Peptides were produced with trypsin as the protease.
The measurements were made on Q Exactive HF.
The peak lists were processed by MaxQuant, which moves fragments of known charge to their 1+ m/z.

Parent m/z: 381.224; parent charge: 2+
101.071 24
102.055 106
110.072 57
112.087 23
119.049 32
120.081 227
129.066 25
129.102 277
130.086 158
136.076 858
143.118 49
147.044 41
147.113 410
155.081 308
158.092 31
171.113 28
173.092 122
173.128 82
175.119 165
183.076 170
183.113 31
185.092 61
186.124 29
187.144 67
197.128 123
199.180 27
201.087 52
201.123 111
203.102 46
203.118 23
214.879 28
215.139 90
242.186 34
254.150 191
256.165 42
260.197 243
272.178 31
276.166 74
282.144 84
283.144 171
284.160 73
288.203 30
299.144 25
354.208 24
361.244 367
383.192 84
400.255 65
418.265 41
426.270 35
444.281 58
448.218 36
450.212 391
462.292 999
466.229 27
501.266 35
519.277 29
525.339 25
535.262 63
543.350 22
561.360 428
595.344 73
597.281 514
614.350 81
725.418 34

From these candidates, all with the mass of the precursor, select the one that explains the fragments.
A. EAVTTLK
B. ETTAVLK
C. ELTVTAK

A, namely EAVTTLK.

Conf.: high
Marked peaks: 102.06 = a1, 129.10 = y1-H2O, 130.09 = y1-NH3, 143.12 = AV-CO internal, 147.11 = y1, 171.11 = AV internal, 173.09 = a2, 173.13 = VT-CO internal, 183.08 = b2-H2O, 183.11 = VT-H2O internal, 185.09 = TT-H2O internal, 187.14 = TL-CO internal, 197.13 = TL-H2O internal, 201.09 = b2, 201.12 = VT internal, 203.10 = TT internal, 215.14 = TL internal, 242.19 = y2-H2O, 260.20 = y2, 272.18 = y5-H2O++, 282.14 = b3-H2O, 361.24 = y3, 383.19 = b4-H2O, 444.28 = y4-H2O, 462.29 = y4, 543.35 = y5-H2O, 561.36 = y5